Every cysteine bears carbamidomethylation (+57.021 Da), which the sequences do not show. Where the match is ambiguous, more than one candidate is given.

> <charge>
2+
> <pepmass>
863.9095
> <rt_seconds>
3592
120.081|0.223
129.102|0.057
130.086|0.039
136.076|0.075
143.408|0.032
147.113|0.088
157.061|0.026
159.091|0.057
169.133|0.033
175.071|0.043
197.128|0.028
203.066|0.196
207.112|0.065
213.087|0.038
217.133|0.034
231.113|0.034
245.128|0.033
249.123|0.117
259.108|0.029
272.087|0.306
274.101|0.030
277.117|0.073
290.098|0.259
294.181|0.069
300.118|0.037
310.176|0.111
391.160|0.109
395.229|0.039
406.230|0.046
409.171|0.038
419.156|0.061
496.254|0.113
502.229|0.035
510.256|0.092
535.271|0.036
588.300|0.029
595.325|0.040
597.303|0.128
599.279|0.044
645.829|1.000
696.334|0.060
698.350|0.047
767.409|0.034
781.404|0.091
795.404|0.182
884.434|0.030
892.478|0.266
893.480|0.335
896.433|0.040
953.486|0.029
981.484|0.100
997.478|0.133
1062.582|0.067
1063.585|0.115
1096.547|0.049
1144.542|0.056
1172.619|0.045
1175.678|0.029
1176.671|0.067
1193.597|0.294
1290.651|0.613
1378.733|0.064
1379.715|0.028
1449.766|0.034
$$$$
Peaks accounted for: 645.829 = y10++; 1290.651 = y10; 272.087 = b3-H2O; 1193.597 = y9; 290.098 = b3; 120.081 = immonium F; 203.066 = b2; 997.478 = y7; 597.303 = y9++; 496.254 = y3; 310.176 = y2; 510.256 = internal-PPVTD; 781.404 = y5; 147.113 = y1; 136.076 = immonium Y; 294.181 = internal-PPV; 419.156 = b4-H2O; 696.334 = internal-PPVTDW; 159.091 = immonium W; 129.102 = y1-H2O; 1096.547 = y8; 698.350 = internal-PVTDWV; 599.279 = internal-PVTDW; 175.071 = a2; 595.325 = y4; 896.433 = y6; 130.086 = y1-NH3; 395.229 = internal-PPVT; 502.229 = internal-VTDW; 217.133 = internal-FP-CO; 169.133 = internal-PV-CO; 245.128 = internal-FP; 588.300 = y9-H2O++; 197.128 = internal-PV
Peptide: SDSFPPVTDWVWYK
Confidence: confident
Alternative assignments: none
Mods: none
Chemical formula: C84H111N17O23
Theoretical neutral mass: 1725.8039 Da
Mass error: +0.3 ppm
Bonds covered: 12 of 13
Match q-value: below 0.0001
Looks chimeric with: EFADSLGIPFLETSAK (2+), giving 277.117 = b2; 406.230 = y4; 535.271 = y5; 892.478 = y8; 1062.582 = y10

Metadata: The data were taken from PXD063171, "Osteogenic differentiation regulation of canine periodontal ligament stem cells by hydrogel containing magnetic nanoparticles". The sample derives from Canis lupus lupus. Proteins extracted in urea/TEAB with protease inhibitor (EasyPep kit), reduced with TCEP, alkylated with iodoacetamide, digested 3 h, cleaned up, dried and resuspended in 0.1% formic acid; analysed on a Q Exactive. Conditions of this sample: material: periodontal ligament stem cells. Proteins were proteolysed with trypsin. MS used: Q Exactive.